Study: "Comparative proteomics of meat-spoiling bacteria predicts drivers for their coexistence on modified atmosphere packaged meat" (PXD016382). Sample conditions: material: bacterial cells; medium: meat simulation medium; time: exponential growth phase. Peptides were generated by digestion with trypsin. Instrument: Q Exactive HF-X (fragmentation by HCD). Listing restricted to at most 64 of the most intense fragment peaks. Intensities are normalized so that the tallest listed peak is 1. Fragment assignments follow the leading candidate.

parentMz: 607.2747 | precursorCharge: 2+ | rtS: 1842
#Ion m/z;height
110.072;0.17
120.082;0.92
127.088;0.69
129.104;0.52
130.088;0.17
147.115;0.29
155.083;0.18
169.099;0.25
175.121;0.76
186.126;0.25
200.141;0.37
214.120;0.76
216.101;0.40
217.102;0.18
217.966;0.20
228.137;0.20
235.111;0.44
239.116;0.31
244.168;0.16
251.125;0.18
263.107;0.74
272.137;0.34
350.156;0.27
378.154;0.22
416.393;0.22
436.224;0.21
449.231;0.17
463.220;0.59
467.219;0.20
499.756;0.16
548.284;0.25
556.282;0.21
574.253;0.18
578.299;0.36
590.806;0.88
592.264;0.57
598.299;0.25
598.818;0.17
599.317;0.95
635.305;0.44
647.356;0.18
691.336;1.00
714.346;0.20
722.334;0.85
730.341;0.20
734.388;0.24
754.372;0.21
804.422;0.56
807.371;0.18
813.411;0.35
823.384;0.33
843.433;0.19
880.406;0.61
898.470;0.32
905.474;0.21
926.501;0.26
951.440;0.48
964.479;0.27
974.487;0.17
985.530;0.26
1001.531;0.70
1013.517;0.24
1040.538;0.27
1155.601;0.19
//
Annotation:
| m/z | ion |
|---|---|
| 175.121 | y1 +R |
| 635.305 | y7 |
| 722.334 | y8 +S |
| 823.384 | y9 +T |
| 880.406 | y10 +G |
| 951.440 | y11 +A |
| 263.107 | b2 +FD |
| 467.219 | y11-H2O^2+ |
| 235.111 | a2 |
| 216.101 | int(SGA) |
| 120.082 | imm. F |
Top hit: FDAGTSGGMSGAR
P(correct): 0.99
Alternative assignments: -
PTMs: none | Chemical formula: C48H76N16O19S | Calculated monoisotopic mass: 1212.5193 Da | Intensity explained: 27% | Bonds covered: 6 of 12 | Organism: Leuconostoc gelidum | Measured neutral mass: 1212.535 Da